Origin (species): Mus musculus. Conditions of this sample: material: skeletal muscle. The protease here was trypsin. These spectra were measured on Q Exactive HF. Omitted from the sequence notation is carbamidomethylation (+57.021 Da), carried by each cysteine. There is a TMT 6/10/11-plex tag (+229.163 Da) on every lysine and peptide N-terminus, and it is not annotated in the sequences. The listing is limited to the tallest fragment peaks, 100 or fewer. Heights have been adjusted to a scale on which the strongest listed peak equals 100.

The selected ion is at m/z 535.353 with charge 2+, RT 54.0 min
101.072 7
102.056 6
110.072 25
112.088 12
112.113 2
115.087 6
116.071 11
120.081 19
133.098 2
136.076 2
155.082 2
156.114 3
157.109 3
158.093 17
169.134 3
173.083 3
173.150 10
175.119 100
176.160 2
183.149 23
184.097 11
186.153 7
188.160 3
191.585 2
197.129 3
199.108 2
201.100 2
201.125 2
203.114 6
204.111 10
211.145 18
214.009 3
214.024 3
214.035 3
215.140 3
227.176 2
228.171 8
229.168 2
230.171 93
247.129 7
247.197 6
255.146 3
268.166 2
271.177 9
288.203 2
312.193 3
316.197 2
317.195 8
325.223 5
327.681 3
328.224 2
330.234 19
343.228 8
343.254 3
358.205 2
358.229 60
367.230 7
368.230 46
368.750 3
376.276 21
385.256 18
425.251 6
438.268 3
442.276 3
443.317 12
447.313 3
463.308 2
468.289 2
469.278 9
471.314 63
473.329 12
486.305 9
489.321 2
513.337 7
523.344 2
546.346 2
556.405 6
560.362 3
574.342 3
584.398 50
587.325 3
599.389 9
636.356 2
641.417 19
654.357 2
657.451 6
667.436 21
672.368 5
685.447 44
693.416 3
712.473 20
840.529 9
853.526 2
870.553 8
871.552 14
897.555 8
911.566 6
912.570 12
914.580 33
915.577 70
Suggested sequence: QLLTPLR (0.99)
Calculated monoisotopic mass: 1068.6858 Da; Intensity explained: 59%; Bond coverage: 6 of 6; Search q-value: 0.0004; Organism: Escherichia coli; Neutral mass: 1068.691 Da; Order not fixed by the main ion series: none
Ion assignments:
mz,ion
101.07,imm Q
112.09,imm R-NH3
157.11,y1-H2O
158.09,y1-NH3
175.12,y1
183.15,PL-CO internal
197.13,LT-H2O internal
199.11,TP internal
211.15,PL internal
215.14,LT internal
227.18,LL internal
230.17,tag ion
271.18,y2-NH3
288.20,y2
312.19,LTP internal
328.22,LLT internal
330.23,a1
358.23,b1
368.23,y3-NH3
385.26,y3
443.32,a2
468.29,y4-H2O
469.28,y4-NH3
471.31,b2
486.31,y4
556.41,a3
584.40,b3
599.39,y5
657.45,a4
667.44,b4-H2O
685.45,b4
712.47,y6